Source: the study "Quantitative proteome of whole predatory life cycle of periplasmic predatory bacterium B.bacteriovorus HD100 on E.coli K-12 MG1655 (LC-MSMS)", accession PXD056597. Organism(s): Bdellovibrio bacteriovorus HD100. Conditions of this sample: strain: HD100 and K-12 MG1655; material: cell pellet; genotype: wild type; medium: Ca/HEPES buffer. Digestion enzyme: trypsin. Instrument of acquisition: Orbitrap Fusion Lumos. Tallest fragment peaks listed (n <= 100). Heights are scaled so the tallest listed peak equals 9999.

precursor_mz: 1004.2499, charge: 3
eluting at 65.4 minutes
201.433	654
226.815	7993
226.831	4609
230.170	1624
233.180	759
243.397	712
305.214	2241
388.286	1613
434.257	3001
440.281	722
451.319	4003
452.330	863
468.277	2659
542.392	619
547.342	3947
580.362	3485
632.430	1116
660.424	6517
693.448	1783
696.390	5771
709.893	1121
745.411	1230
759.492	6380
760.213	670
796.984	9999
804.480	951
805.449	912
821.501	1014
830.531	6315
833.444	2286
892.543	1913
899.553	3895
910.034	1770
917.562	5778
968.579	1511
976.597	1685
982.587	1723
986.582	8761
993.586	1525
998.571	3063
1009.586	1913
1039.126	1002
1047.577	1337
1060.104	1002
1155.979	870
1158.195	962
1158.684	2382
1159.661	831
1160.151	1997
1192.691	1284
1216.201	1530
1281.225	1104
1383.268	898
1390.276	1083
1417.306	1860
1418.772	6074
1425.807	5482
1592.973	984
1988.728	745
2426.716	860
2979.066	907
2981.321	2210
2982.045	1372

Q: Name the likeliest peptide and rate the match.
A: [TMTpro]-YIDHTLLK[TMTpro]PEAQTAQIEK[TMTpro]
Confidence: secure

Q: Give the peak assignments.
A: {"451.319": "y1+", "580.362": "y2+", "693.448": "y3+", "821.501": "y4+", "892.543": "y5+", "993.586": "y6+", "1192.691": "y8+", "1418.772": "y10+", "709.893": "y10++", "982.587": "y12++", "1039.126": "y13++", "1158.195": "y15++", "468.277": "b1+", "696.390": "b3+", "833.444": "b4+", "1047.577": "b6+", "1592.973": "b8+", "796.984": "b8++", "910.034": "b10++", "1009.586": "b12++", "1060.104": "b13++", "1159.661": "b15++", "1216.201": "b16++", "804.480": "y4-NH3+", "440.281": "a1+", "805.449": "a4+", "998.571": "parent-NH3+++", "305.214": "intact tag"}

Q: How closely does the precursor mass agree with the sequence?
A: Calculation gives m/z 1004.2513, hence an error of -1.4 ppm.

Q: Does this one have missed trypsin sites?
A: None were missed.

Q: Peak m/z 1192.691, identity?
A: m/z: 1192.691 | Ion: y8+ | Description: the last 8 residues (AQTAQIEK), charge 1+